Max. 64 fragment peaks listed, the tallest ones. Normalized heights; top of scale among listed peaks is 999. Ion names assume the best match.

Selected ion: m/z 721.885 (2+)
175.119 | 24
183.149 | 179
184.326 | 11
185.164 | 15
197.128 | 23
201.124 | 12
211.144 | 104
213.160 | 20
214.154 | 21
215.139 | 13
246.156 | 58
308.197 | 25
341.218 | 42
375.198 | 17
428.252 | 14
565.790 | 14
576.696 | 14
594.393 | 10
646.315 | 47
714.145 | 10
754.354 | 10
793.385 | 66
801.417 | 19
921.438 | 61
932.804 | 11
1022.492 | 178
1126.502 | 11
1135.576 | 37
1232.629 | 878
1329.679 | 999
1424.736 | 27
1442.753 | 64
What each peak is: y1+ = 175.119, y2+ = 246.156, y3+ = 375.198, y6+ = 646.315, y7+ = 793.385, y8+ = 921.438, y9+ = 1022.492, y10+ = 1135.576, y11+ = 1232.629, y12+ = 1329.679, b2+ = 211.144, b3+ = 308.197, a2+ = 183.149, int(IT-H2O) = 197.128, int(IT) = 215.139
Putative peptide: LPPITQFAAEEAR 0.99
Modified residues: none
Molecular formula: C65H103N17O20
Theoretical neutral mass: 1441.7565 Da
Explained intensity: 89%

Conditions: Taxon: Mus musculus. Experimental condition: material: RNA pull-down eluate from differentiated neuronal cell lysate; extract: desthiobiotinylated RNA affinity purification. The protease used was trypsin. The experiment used Q Exactive HF as its mass spectrometer. The peak lists were processed by MaxQuant, which moves fragments of known charge to their 1+ m/z.